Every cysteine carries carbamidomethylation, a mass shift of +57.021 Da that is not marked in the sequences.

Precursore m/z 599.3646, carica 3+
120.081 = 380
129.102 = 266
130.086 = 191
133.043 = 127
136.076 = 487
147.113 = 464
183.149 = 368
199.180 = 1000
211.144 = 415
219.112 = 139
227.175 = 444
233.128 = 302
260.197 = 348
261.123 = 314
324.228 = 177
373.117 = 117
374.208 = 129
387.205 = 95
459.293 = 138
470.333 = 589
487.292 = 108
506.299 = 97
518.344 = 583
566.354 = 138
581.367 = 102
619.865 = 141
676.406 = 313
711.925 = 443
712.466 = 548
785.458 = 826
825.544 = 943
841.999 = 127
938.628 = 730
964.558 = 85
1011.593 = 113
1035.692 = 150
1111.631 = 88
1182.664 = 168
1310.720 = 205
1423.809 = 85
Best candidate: LLFALNLPRDAIAQLK
Confidence in the match: 0.99
Formula: C84H142N22O21
Theoretical neutral mass: 1795.0720 Da
Precursor error: -0.0 ppm
Cleavages seen: 9 of 15
From protein: Trafficking protein particle complex subunit 11 (LOC113505279, A0A7E5WSD9)
Position in protein: 284-299
Organism: Trichoplusia ni
Order taken from the database: N6-L7, P8-I12, A13-Q14
Interpreted peaks: immonium F = 120.081; y1-18 = 129.102; y1-17 = 130.086; y1 = 147.113; int(LP-28) = 183.149; a2 = 199.180; int(LP) = 211.144; int(FA) = 219.112; b2 = 227.175; y2 = 260.197; y4 = 459.293; y9^2+ = 506.299; y11^2+ = 619.865; y12^2+ = 676.406; y13^2+ = 711.925; y14^2+ = 785.458; y15^2+ = 841.999; y9 = 1011.593

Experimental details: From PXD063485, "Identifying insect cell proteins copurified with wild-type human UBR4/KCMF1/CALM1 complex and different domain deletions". This one is from Trichoplusia ni. The digesting enzyme was trypsin. Fragmentation by HCD; spectra measured on Orbitrap Exploris 480.